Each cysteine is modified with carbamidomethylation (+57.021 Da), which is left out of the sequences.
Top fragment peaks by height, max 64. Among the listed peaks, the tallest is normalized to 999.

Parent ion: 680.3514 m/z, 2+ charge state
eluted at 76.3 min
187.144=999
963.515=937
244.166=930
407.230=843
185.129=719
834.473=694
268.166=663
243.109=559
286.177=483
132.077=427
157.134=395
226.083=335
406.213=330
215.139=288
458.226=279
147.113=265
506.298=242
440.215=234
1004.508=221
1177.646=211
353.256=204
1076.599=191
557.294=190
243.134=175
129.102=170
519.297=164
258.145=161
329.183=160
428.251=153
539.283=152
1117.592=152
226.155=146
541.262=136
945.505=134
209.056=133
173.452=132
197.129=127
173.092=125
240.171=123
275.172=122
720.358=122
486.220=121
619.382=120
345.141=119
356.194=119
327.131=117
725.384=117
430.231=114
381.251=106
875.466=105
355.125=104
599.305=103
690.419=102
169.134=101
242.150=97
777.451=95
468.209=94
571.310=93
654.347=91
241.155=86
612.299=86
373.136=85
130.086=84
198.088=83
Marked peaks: 147.113 -> y(1), 275.172 -> y(2), 406.213 -> y(3), 519.297 -> y(4), 875.466 -> y(7), 1004.508 -> y(8), 1117.592 -> y(9), 243.109 -> b(2), 356.194 -> b(3), 129.102 -> y(1)-H2O, 130.086 -> y(1)-NH3, 258.145 -> y(2)-NH3, 226.083 -> b(2)-NH3, 468.209 -> b(4)-NH3
Putative IDs:
#1 NQIEENLLMQK: 0.99
PTMs: none
Theoretical neutral mass: 1358.6864 Da
Error: +1.4 ppm
Matched intensity: 19%
Backbone bonds with an ion: 7 of 10
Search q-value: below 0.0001
Source protein: peptidylprolyl isomerase (HMPREF0397_0661, D5RBS6)
Protein positions: 141-151
Organism: Fusobacterium nucleatum
Neutral mass: 1358.688 Da

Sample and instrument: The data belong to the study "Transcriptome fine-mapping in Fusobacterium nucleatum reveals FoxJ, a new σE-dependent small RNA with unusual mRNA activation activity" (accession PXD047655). The sample analysed here came from Fusobacterium nucleatum subsp. nucleatum ATCC 23726. Sample details: strain: ATCC 23726; material: cells; genome: NZ_CP028109.1. The digest was prepared with trypsin. Setup: Orbitrap Fusion, HCD.